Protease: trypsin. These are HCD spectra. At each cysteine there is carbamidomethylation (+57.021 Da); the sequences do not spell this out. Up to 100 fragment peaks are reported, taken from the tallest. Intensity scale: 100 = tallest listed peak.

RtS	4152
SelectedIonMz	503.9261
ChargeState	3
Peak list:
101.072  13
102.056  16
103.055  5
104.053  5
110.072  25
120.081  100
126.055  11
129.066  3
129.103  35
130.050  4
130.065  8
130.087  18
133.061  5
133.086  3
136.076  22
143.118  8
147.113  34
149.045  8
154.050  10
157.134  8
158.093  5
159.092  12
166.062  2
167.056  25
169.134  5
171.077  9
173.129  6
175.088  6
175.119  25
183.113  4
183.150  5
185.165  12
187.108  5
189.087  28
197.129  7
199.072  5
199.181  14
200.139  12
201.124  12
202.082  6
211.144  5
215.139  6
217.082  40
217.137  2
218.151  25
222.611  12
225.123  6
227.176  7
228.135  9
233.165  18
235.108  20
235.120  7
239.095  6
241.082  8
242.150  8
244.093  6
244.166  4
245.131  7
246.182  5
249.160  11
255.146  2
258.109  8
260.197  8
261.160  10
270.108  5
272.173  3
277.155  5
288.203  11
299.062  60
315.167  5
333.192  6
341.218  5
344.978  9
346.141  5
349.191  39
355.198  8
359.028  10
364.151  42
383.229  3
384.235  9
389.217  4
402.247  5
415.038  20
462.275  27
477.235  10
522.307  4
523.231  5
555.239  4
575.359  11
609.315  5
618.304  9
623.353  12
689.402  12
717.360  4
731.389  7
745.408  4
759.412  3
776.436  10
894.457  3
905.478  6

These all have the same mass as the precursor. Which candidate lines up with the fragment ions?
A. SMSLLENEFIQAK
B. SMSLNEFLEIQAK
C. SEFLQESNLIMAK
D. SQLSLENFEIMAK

Choose C, SEFLQESNLIMAK.

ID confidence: very high
Explained peaks:
- 147.11: y1
- 218.15: y2
- 349.19: y3
- 462.28: y4
- 575.36: y5
- 689.40: y6
- 776.44: y7
- 905.48: y8
- 217.08: b2
- 364.15: b3
- 477.24: b4
- 129.10: y1-H2O
- 130.09: y1-NH3
- 200.14: y2-H2O
- 201.12: y2-NH3
- 759.41: y7-NH3
- 199.07: b2-H2O
- 346.14: b3-H2O
- 189.09: a2
- 315.17: internal SNL
- 341.22: internal NLI
- 389.22: internal FLQ
- 101.07: imm. Q
- 102.06: imm. E
- 104.05: imm. M
- 120.08: imm. F